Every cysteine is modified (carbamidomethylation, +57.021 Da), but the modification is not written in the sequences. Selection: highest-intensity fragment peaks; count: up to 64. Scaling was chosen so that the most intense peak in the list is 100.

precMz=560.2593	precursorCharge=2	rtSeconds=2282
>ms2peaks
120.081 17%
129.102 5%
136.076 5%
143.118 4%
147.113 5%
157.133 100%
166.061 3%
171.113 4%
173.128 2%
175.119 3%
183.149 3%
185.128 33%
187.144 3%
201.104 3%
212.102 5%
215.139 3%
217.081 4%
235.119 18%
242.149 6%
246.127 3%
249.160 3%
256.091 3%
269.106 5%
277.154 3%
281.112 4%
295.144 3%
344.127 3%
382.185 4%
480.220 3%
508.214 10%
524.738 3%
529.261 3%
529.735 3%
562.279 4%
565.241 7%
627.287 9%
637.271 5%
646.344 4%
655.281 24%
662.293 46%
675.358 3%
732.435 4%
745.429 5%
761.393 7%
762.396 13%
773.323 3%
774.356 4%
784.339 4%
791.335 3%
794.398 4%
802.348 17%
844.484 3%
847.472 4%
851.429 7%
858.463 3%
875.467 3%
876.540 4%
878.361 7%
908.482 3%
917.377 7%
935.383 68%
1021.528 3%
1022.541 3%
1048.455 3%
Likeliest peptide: ALGSEPHFFD (very strong, 99%)
Intensity explained: 61%
Bonds covered: 7 of 9
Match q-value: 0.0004
Specificity: one end was not made by the enzyme
Order taken from the database: H7-F8, F9-D10
Assigned peaks:
  281.112 y2
  565.241 y4
  662.293 y5
  791.335 y6
  878.361 y7
  935.383 y8
  524.738 y9 2+
  185.128 b2
  242.149 b3
  773.323 y6-H2O
  917.377 y8-H2O
  157.133 a2
  143.118 int LG-CO
  171.113 int LG
  217.081 int SE
  235.119 int PH
  295.144 int FF
  382.185 int PHF
  529.261 int PHFF
  120.081 imm(F)

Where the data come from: Instrument and fragmentation method: Orbitrap Fusion ETD, HCD. The sample consists of synthetic peptides.